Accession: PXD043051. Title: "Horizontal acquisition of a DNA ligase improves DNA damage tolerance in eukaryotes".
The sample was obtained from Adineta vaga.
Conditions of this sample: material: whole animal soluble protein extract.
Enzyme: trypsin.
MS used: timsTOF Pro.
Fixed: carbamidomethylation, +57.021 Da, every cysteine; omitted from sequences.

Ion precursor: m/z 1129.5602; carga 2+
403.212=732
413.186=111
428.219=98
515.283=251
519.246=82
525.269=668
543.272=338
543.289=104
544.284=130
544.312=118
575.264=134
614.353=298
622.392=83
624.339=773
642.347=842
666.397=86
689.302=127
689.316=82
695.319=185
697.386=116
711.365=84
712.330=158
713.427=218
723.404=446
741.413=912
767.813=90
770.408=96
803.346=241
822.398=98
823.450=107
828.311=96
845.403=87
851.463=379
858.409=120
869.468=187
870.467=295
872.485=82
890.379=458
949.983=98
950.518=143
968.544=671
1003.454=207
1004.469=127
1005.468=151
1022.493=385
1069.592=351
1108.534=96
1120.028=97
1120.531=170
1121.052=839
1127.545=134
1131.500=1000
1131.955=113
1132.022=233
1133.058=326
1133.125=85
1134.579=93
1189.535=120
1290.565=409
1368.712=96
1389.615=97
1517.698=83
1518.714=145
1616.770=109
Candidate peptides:
#1 TIGDGVVVQVTGELSNNGDPMR | 99%
Elemental formula: C93H156N28O35S
Calculated mass: 2257.1009 Da
Precursor mass error: +2.2 ppm
Bonds covered: 13 of 21
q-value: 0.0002
Precursor neutral mass: 2257.106 Da
Peptide ends: one end was not made by the enzyme
Residues whose order the peaks leave open: T1-I2, G3-V6, G12-E13, G18-D19, P20-R22
Ions assigned:
403.212=732 [y3]
413.186=111 [unknown]
428.219=98 [unknown]
515.283=251 [a6]
519.246=82 [unknown]
525.269=668 [b6-H2O]
543.272=338 [b6]
543.289=104 [unknown]
544.284=130 [unknown]
544.312=118 [unknown]
575.264=134 [y5]
614.353=298 [a7]
622.392=83 [unknown]
624.339=773 [b7-H2O]
642.347=842 [b7]
666.397=86 [unknown]
689.302=127 [y6]
689.316=82 [unknown]
695.319=185 [y13++]
697.386=116 [unknown]
711.365=84 [unknown]
712.330=158 [unknown]
713.427=218 [unknown]
723.404=446 [b8-H2O]
741.413=912 [b8]
767.813=90 [unknown]
770.408=96 [unknown]
803.346=241 [y7]
822.398=98 [unknown]
823.450=107 [unknown]
828.311=96 [unknown]
845.403=87 [unknown]
851.463=379 [b9-H2O]
858.409=120 [y16++]
869.468=187 [b9]
870.467=295 [unknown]
872.485=82 [unknown]
890.379=458 [y8]
949.983=98 [unknown]
950.518=143 [b10-H2O]
968.544=671 [b10]
1003.454=207 [y9]
1004.469=127 [unknown]
1005.468=151 [unknown]
1022.493=385 [y20++]
1069.592=351 [b11]
1108.534=96 [unknown]
1120.028=97 [unknown]
1120.531=170 [p-H2O++]
1121.052=839 [p-NH3++]
1127.545=134 [unknown]
1131.500=1000 [unknown]
1131.955=113 [unknown]
1132.022=233 [unknown]
1133.058=326 [unknown]
1133.125=85 [unknown]
1134.579=93 [unknown]
1189.535=120 [y11]
1290.565=409 [y12]
1368.712=96 [b14]
1389.615=97 [y13]
1517.698=83 [y14]
1518.714=145 [y14 isotope]
1616.770=109 [y15]